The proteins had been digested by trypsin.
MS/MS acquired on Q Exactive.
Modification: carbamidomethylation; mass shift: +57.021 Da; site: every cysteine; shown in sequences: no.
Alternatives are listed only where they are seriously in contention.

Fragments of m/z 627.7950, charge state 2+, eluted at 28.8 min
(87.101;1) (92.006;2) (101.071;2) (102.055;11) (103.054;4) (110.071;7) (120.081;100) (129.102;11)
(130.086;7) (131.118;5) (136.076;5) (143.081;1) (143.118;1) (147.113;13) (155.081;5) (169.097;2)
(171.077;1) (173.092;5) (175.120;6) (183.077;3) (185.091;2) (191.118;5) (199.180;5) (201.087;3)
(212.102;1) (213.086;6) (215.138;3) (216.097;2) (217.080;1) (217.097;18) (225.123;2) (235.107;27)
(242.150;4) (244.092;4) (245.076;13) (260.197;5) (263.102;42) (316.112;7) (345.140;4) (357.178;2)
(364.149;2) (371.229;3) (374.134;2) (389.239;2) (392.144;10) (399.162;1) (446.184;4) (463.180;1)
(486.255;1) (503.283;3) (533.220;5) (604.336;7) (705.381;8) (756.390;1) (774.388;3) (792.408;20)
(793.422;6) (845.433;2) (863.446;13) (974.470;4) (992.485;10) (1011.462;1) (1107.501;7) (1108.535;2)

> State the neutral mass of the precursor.
With 1.00728 as the proton mass, (m/z − 1.00728) × 2 = 1253.575 Da.

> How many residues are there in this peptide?
The peptide is 11 residues long.

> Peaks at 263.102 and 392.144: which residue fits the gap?
Subtraction gives 129.042, which matches the residue mass of glutamate (E) (129.043).

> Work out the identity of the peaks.
immonium F = 120.08 | b2 = 263.10 | a2 = 235.11 | y7 = 792.41 | y8 = 863.45 | int. DE = 245.08 | y1 = 147.11 | immonium E = 102.06 | y1-18 = 129.10 | b3 = 392.14 | y9 = 992.49 | y6 = 705.38 | y1-17 = 130.09 | int. DEA = 316.11 | y2 = 260.20 | int. EA-28 = 173.09 | int. NE = 244.09 | y9-18 = 974.47 | int. TNE = 345.14 | int. TTNE = 446.18 | y3-18 = 371.23 | int. EA = 201.09 | y4 = 503.28 | int. EA-18 = 183.08 | y3 = 389.24 | int. TN = 216.10 | a3 = 364.15 | b3-18 = 374.13 | y8-18 = 845.43 | int. NEI = 357.18 | int. DE-28 = 217.08 | b4 = 463.18 | y4-17 = 486.26

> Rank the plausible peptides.
FDEASTTNEIK
Confidence in the match: firm
Could also be: -